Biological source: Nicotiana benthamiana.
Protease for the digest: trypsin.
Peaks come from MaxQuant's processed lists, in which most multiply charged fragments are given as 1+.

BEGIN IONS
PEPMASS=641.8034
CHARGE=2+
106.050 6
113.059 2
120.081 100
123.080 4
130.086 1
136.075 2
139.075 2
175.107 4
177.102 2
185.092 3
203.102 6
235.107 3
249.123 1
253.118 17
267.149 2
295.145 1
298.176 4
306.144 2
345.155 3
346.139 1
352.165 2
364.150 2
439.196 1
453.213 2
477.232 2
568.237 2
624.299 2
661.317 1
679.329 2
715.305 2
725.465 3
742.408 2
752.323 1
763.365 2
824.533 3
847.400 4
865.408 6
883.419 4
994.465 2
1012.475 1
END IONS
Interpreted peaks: 106.050 is y1 +S, 253.118 is y2 +F, 203.102 is b2 +TT, 679.329 is b6, 883.419 is b8 +FG, 235.107 is y2-H2O, 439.196 is y4-H2O, 185.092 is b2-H2O, 298.176 is b3-H2O, 661.317 is b6-H2O, 865.408 is b8-H2O, 1012.475 is b9-H2O, 175.107 is a2, 249.123 is internal TF, 267.149 is internal FF-CO, 295.145 is internal FF, 306.144 is internal TFG, 346.139 is internal FDT-H2O, 352.165 is internal FGF, 364.150 is internal FDT, 453.213 is internal TFGF, 477.232 is internal TIFD, 120.081 is immonium F
Sequences that fit:
1. TTIFDTFGFFS | near certain
Modifications: none
Calculated mass: 1281.5918 Da
Mass error: +0.4 ppm
Bond coverage: 5 of 10
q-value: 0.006
Order not shown by the fragments: I3-T6, F7-G8